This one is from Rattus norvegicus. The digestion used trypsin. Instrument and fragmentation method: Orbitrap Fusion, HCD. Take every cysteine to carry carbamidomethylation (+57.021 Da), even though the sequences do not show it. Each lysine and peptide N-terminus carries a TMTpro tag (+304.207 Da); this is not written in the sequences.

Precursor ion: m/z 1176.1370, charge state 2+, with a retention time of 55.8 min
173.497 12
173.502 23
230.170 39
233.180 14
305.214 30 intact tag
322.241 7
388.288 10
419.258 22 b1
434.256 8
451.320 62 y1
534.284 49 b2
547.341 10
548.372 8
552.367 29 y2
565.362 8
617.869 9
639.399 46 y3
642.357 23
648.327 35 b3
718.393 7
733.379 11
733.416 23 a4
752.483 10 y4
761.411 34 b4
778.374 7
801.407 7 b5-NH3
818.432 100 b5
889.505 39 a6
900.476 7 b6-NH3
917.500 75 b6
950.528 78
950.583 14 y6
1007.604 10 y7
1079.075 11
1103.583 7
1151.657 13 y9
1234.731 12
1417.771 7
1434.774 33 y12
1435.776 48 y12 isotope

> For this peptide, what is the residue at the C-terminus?
Lysine, K.

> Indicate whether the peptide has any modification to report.
No.

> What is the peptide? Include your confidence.
- NDNLGVPGEGSGPTLSTK 0.99

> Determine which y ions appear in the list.
y1, y2, y3, y4, y6, y7, y9 and y12.

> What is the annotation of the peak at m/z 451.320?
That's y1 at m/z 451.320, in other words the last residue (K), charge 1+.

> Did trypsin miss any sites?
None present.